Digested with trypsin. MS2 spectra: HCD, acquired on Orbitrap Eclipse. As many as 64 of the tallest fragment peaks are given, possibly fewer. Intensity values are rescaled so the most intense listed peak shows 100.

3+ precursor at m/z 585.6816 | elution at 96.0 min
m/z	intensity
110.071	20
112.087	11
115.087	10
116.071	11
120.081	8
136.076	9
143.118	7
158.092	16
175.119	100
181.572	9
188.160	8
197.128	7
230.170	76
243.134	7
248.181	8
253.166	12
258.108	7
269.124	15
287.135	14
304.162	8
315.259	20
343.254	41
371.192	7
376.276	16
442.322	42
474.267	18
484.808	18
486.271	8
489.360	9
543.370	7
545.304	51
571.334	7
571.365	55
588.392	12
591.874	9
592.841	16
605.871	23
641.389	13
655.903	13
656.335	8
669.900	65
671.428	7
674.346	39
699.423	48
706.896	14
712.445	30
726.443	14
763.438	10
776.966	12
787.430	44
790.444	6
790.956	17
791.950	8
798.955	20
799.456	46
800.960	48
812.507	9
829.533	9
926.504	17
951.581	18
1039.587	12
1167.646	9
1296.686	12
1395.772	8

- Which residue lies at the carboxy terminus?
  Arginine (R)

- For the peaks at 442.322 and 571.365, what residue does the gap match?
  It works out to 129.043, which fits glutamate (E) (residue mass 129.043).

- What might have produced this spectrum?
  (+229.16)-LVEQLRIEAGIER
Chance of being right: 99%

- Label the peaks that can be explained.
  - 112.09: imm(R-17)
- 158.09: y1-17
- 175.12: y1
- 230.17: whole tag
- 243.13: int IE
- 258.11: int EQ
- 287.14: y2-17
- 304.16: y2
- 315.26: a1
- 343.25: b1
- 371.19: int EQL
- 442.32: b2
- 474.27: y4
- 484.81: b6(2+)
- 543.37: a3
- 545.30: y5
- 571.37: b3
- 592.84: y10(2+)
- 605.87: b8(2+)
- 641.39: b9(2+)
- 656.34: y6-18
- 669.90: b10(2+)
- 671.43: a4
- 674.35: y6
- 699.42: b4
- 706.90: y12(2+)
- 726.44: b11(2+)
- 787.43: y7
- 790.96: b12(2+)
- 812.51: b5
- 926.50: y8-17
- 951.58: b6-17
- 1039.59: y9-17
- 1167.65: y10-17
- 1296.69: y11-17

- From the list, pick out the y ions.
  y1, y2, y4, y5, y6, y7, y10 and y12.